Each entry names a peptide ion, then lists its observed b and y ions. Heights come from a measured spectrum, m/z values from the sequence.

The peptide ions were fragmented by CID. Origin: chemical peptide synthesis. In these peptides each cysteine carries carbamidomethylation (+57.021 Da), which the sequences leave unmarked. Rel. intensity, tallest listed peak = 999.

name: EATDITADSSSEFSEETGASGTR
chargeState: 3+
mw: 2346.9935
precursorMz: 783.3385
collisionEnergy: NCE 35
peakList:
  - [246.132, 6, "y5(2+)"]
  - [274.643, 8, "y6(2+)"]
  - [276.167, 13, "y2"]
  - [302.135, 34, "b3"]
  - [333.188, 72, "y3"]
  - [389.688, 20, "y8(2+)"]
  - [417.162, 71, "b4"]
  - [420.220, 188, "y4"]
  - [454.209, 10, "y9(2+)"]
  - [491.257, 83, "y5"]
  - [497.725, 16, "y10(2+)"]
  - [530.246, 593, "b5"]
  - [548.279, 360, "y6"]
  - [571.260, 66, "y11(2+)"]
  - [631.293, 283, "b6"]
  - [635.781, 22, "y12(2+)"]
  - [649.326, 213, "y7"]
  - [679.297, 57, "y13(2+)"]
  - [702.330, 142, "b7"]
  - [722.813, 106, "y14(2+)"]
  - [766.329, 371, "y15(2+)"]
  - [778.369, 42, "y8"]
  - [817.357, 116, "b8"]
  - [859.361, 999, "y17(2+)"]
  - [904.389, 75, "b9"]
  - [907.412, 82, "y9"]
  - [991.421, 100, "b10"]
  - [994.444, 73, "y10"]
  - [1078.453, 59, "b11"]
  - [1109.983, 8, "y22(2+)"]
  - [1141.512, 48, "y11"]
  - [1207.496, 91, "b12"]
  - [1270.555, 9, "y12"]
  - [1354.564, 50, "b13"]
  - [1357.587, 22, "y13"]
  - [1441.597, 10, "b14"]
  - [1570.639, 9, "b15"]
  - [1699.682, 3, "b16"]

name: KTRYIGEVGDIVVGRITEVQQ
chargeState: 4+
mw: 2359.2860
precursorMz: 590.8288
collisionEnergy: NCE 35
peakList:
  - [221.471, 12, "b5(3+)"]
  - [230.150, 15, "b2"]
  - [240.478, 79, "b6(3+)"]
  - [275.135, 271, "y2"]
  - [275.161, 271, "b4(2+)"]
  - [283.492, 9, "b7(3+)"]
  - [316.515, 13, "b8(3+)"]
  - [335.522, 6, "b9(3+)"]
  - [360.214, 13, "b6(2+)"]
  - [374.203, 277, "y3"]
  - [386.251, 8, "b3"]
  - [411.559, 29, "b11(3+)"]
  - [444.582, 54, "b12(3+)"]
  - [474.269, 47, "b8(2+)"]
  - [477.605, 67, "b13(3+)"]
  - [496.612, 36, "b14(3+)"]
  - [503.246, 344, "y4"]
  - [515.288, 113, "y9(2+)"]
  - [548.646, 520, "b15(3+)"]
  - [549.314, 520, "b4"]
  - [560.293, 243, "b10(2+)"]
  - [564.822, 150, "y10(2+)"]
  - [586.340, 1, "b16(3+)"]
  - [604.294, 51, "y5"]
  - [616.835, 221, "b11(2+)"]
  - [620.023, 883, "b17(3+)"]
  - [662.398, 47, "b5"]
  - [666.370, 501, "b12(2+)"]
  - [678.878, 28, "y12(2+)"]
  - [707.388, 83, "y13(2+)"]
  - [715.904, 329, "b13(2+)"]
  - [717.378, 152, "y6"]
  - [719.420, 45, "b6"]
  - [744.414, 96, "b14(2+)"]
  - [744.738, 96, "y20(3+)"]
  - [756.923, 152, "y14(2+)"]
  - [821.444, 131, "y15(2+)"]
  - [822.465, 172, "b15(2+)"]
  - [848.462, 39, "b7"]
  - [873.479, 6, "y7"]
  - [879.007, 122, "b16(2+)"]
  - [906.497, 37, "y17(2+)"]
  - [929.531, 238, "b17(2+)"]
  - [930.500, 132, "y8"]
  - [947.531, 10, "b8"]
  - [994.052, 999, "b18(2+)"]
  - [1004.552, 5, "b9"]
  - [1029.569, 23, "y9"]
  - [1043.586, 206, "b19(2+)"]
  - [1107.616, 3, "b20(2+)"]
  - [1116.603, 2, "y20(2+)"]
  - [1119.579, 3, "b10"]
  - [1128.637, 1, "y10"]
  - [1232.663, 3, "b11"]
  - [1241.721, 1, "y11"]
  - [1331.732, 3, "b12"]
  - [1487.822, 5, "b14"]

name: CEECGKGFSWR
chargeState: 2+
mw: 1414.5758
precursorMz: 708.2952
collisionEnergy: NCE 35
peakList:
  - [290.081, 151, "b2"]
  - [361.198, 62, "y2"]
  - [411.149, 8, "b7(2+)"]
  - [419.123, 220, "b3"]
  - [419.222, 220, "y7(2+)"]
  - [448.230, 229, "y3"]
  - [499.237, 131, "y8(2+)"]
  - [528.200, 21, "b9(2+)"]
  - [563.759, 304, "y9(2+)"]
  - [579.154, 102, "b4"]
  - [595.299, 147, "y4"]
  - [621.239, 6, "b10(2+)"]
  - [628.280, 71, "y10(2+)"]
  - [636.175, 94, "b5"]
  - [652.320, 999, "y5"]
  - [764.270, 72, "b6"]
  - [780.415, 136, "y6"]
  - [821.292, 33, "b7"]
  - [837.437, 414, "y7"]
  - [968.360, 117, "b8"]
  - [997.467, 436, "y8"]
  - [1055.392, 36, "b9"]
  - [1126.510, 304, "y9"]
  - [1241.471, 57, "b10"]
  - [1255.552, 10, "y10"]

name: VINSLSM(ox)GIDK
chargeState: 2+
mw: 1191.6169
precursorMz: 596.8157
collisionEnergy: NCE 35
peakList:
  - [213.160, 182, "b2"]
  - [262.140, 95, "y2"]
  - [290.144, 6, "y5(2+)"]
  - [327.203, 91, "b3"]
  - [333.660, 2, "y6(2+)"]
  - [375.224, 29, "y3"]
  - [390.202, 10, "y7(2+)"]
  - [414.235, 165, "b4"]
  - [432.245, 94, "y4"]
  - [490.740, 468, "y9(2+)"]
  - [527.319, 217, "b5"]
  - [547.282, 145, "y10(2+)"]
  - [579.281, 479, "y5"]
  - [614.351, 19, "b6"]
  - [666.313, 756, "y6"]
  - [761.386, 48, "b7"]
  - [779.397, 256, "y7"]
  - [818.408, 21, "b8"]
  - [866.429, 319, "y8"]
  - [931.492, 95, "b9"]
  - [980.472, 999, "y9"]
  - [1046.519, 97, "b10"]
  - [1093.556, 19, "y10"]

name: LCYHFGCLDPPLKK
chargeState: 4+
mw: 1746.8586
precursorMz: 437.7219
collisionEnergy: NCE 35
peakList:
  - [130.102, 5, "y3(3+)"]
  - [138.108, 1, "y2(2+)"]
  - [147.113, 12, "y1"]
  - [233.146, 1, "y6(3+)"]
  - [243.176, 6, "y4(2+)"]
  - [274.122, 49, "b2"]
  - [275.208, 9, "y2"]
  - [287.626, 7, "b4(2+)"]
  - [291.702, 999, "y5(2+)"]
  - [324.185, 2, "y8(3+)"]
  - [349.216, 1, "y6(2+)"]
  - [361.160, 5, "b5(2+)"]
  - [388.292, 6, "y3"]
  - [389.671, 21, "b6(2+)"]
  - [392.214, 17, "y10(3+)"]
  - [405.758, 4, "y7(2+)"]
  - [469.686, 52, "b7(2+)"]
  - [485.345, 76, "y4"]
  - [492.255, 171, "y12(3+)"]
  - [514.284, 22, "y9(2+)"]
  - [526.228, 37, "b8(2+)"]
  - [534.592, 8, "b13(3+)"]
  - [545.599, 131, "y13(3+)"]
  - [574.244, 24, "b4"]
  - [582.397, 34, "y5"]
  - [583.742, 946, "b9(2+)"]
  - [587.818, 11, "y10(2+)"]
  - [632.268, 3, "b10(2+)"]
  - [656.348, 2, "y11(2+)"]
  - [680.794, 1, "b11(2+)"]
  - [697.424, 3, "y6"]
  - [721.313, 6, "b5"]
  - [737.336, 3, "b12(2+)"]
  - [737.879, 3, "y12(2+)"]
  - [778.334, 6, "b6"]
  - [938.365, 11, "b7"]
  - [1051.449, 2, "b8"]

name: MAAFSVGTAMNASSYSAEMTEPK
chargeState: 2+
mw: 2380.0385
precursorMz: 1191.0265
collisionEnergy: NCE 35
peakList:
  - [373.208, 25, "y3"]
  - [421.190, 9, "b4"]
  - [474.256, 74, "y4"]
  - [508.222, 31, "b5"]
  - [605.296, 178, "y5"]
  - [607.291, 81, "b6"]
  - [615.271, 22, "y11(2+)"]
  - [650.790, 10, "y12(2+)"]
  - [664.312, 24, "b7"]
  - [734.339, 196, "y6"]
  - [765.360, 49, "b8"]
  - [805.376, 119, "y7"]
  - [836.397, 123, "b9"]
  - [859.374, 8, "y16(2+)"]
  - [892.408, 504, "y8"]
  - [967.438, 111, "b10"]
  - [980.935, 214, "y19(2+)"]
  - [1054.469, 186, "y20(2+)"]
  - [1055.471, 460, "y9"]
  - [1081.480, 263, "b11"]
  - [1089.988, 258, "y21(2+)"]
  - [1125.506, 23, "y22(2+)"]
  - [1142.503, 695, "y10"]
  - [1152.518, 293, "b12"]
  - [1229.535, 800, "y11"]
  - [1239.550, 129, "b13"]
  - [1300.573, 604, "y12"]
  - [1326.582, 71, "b14"]
  - [1414.615, 908, "y13"]
  - [1489.645, 108, "b15"]
  - [1545.656, 981, "y14"]
  - [1576.677, 47, "b16"]
  - [1616.693, 530, "y15"]
  - [1647.714, 59, "b17"]
  - [1717.741, 243, "y16"]
  - [1774.762, 999, "y17"]
  - [1776.757, 148, "b18"]
  - [1873.831, 160, "y18"]
  - [1907.797, 63, "b19"]
  - [1960.863, 84, "y19"]

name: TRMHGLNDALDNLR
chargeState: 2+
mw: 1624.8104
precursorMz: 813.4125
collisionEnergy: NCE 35
peakList:
  - [258.156, 22, "b2"]
  - [288.203, 23, "y2"]
  - [389.197, 21, "b3"]
  - [402.246, 575, "y3"]
  - [405.706, 5, "b7(2+)"]
  - [463.219, 30, "b8(2+)"]
  - [498.738, 35, "b9(2+)"]
  - [517.273, 42, "y4"]
  - [522.278, 4, "y9(2+)"]
  - [526.255, 53, "b4"]
  - [550.788, 4, "y10(2+)"]
  - [555.280, 24, "b10(2+)"]
  - [583.277, 29, "b5"]
  - [612.793, 63, "b11(2+)"]
  - [619.318, 59, "y11(2+)"]
  - [630.357, 31, "y5"]
  - [669.815, 88, "b12(2+)"]
  - [684.838, 50, "y12(2+)"]
  - [696.361, 40, "b6"]
  - [701.394, 999, "y6"]
  - [726.357, 63, "b13(2+)"]
  - [762.889, 26, "y13(2+)"]
  - [816.421, 5, "y7"]
  - [925.431, 998, "b8"]
  - [930.464, 65, "y8"]
  - [996.468, 41, "b9"]
  - [1043.548, 47, "y9"]
  - [1100.569, 180, "y10"]
  - [1109.552, 63, "b10"]
  - [1224.579, 736, "b11"]
  - [1237.628, 77, "y11"]
  - [1338.622, 36, "b12"]
  - [1368.669, 101, "y12"]
  - [1451.706, 67, "b13"]